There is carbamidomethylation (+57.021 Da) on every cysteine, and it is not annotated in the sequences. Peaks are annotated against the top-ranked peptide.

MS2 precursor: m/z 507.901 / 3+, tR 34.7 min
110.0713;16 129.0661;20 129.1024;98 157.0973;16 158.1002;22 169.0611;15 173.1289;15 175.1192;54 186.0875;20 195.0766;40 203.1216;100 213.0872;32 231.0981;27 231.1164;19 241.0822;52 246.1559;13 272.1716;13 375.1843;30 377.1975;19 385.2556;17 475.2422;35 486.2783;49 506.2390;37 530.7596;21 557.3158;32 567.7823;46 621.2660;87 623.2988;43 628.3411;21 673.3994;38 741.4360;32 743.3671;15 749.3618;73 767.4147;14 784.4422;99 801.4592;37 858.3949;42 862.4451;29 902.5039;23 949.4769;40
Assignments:
- 175.1192: y1
- 246.1559: y2
- 377.1975: y3
- 506.2390: y4
- 621.2660: y5
- 749.3618: y6
- 375.1843: y6^2+
- 862.4451: y7
- 949.4769: y8
- 475.2422: y8^2+
- 567.7823: y10^2+
- 530.7596: y9-NH3^2+
- 623.2988: y11-H2O^2+
- 241.0822: b2-H2O
- 231.0981: a2
- 186.0875: int(GQ)
Possible sequences:
#1 EEEGQSLKDEMAR, probability 99%
Monoisotopic mass: 1520.6777 Da; Bonds covered: 9 of 12; Protein: Glial fibrillary acidic protein (GFAP, P14136); Protein positions: 332-344; Taxon: Homo sapiens; Order not fixed by the main ion series: G4-Q5

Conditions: The sample derives from Homo sapiens. Sample details: clinical group: histologically normal; time: adult; material: spinal cord; extract: basic reversed-phase peptide fractionation; method: basic reversed-phase fractionation, LTQ Orbitrap Elite; fraction: 11. The fragments were produced by HCD.